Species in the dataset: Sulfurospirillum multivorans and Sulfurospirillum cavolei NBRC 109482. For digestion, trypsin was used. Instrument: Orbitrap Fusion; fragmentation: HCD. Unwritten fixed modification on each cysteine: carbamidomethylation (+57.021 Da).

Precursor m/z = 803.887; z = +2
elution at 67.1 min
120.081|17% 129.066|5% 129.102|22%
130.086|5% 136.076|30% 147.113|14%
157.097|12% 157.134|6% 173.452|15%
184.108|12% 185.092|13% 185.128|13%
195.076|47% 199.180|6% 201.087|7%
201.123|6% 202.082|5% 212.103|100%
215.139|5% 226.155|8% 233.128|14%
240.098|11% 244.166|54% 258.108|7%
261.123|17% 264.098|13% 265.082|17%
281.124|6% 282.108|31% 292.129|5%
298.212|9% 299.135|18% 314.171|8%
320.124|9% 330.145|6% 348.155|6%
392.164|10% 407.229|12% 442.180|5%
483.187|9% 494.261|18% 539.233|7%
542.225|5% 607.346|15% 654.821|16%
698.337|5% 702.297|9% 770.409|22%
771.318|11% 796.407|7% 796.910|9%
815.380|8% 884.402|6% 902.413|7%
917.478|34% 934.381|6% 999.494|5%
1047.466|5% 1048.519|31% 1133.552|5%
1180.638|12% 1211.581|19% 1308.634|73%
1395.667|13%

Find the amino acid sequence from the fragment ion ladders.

Neutral precursor mass: 1605.759 Da, from m/z 803.887 at charge 2+.

y ladder as read from the C-terminus, with water plus a proton (19.018) as the base:
y1 147.113: +128.095 = K
y2 244.166: +97.053 = P
y3 407.229: +163.063 = Y
y4 494.261: +87.032 = S
y5 607.346: +113.085 = L/I
y6 770.409: +163.063 = Y
y7 917.478: +147.069 = F
y8 1048.519: +131.041 = M
y9 1211.581: +163.062 = Y
y10 1308.634: +97.053 = P
y11 1395.667: +87.033 = S
Gap between the last y ion and the whole peptide (MH+): 211.10 = a gap, perhaps N + P

The b series is read from the N-terminus and starts from a proton (1.007):
b2 212.103: +211.096 = a gap, perhaps N + P
b3 299.135: +87.032 = S

Putting the steps together: (211.096 Da)SPYMFYLSYPK. This is not a full sequence. Leu and Ile weigh the same, so both are written L.

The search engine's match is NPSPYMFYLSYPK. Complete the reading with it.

211.096: NP, 211.096 by calculation
Peptide mass: 1605.754 Da (calculated).

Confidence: almost certain
Annotation: 120.081 (imm(F)), 129.102 (y1-H2O+), 130.086 (y1-NH3+), 136.076 (imm(Y)), 147.113 (y1+), 157.097 (internal PS-CO), 184.108 (a2+), 185.092 (internal PS), 195.076 (b2-NH3+), 201.123 (internal LS), 212.103 (b2+), 226.155 (y2-H2O+), 233.128 (internal PY-CO), 244.166 (y2+), 261.123 (internal PY), 281.124 (b3-H2O+), 282.108 (b3-NH3+), 299.135 (b3+), 330.145 (internal SPY-H2O), 348.155 (internal SPY), 392.164 (internal PYM), 407.229 (y3+), 442.180 (internal YMF), 494.261 (y4+), 539.233 (internal PYMF), 542.225 (b5-NH3+), 607.346 (y5+), 654.821 (y10++), 698.337 (y11++), 702.297 (internal PYMFY), 770.409 (y6+), 815.380 (internal PYMFYL), 917.478 (y7+), 1048.519 (y8+), 1211.581 (y9+), 1308.634 (y10+), 1395.667 (y11+)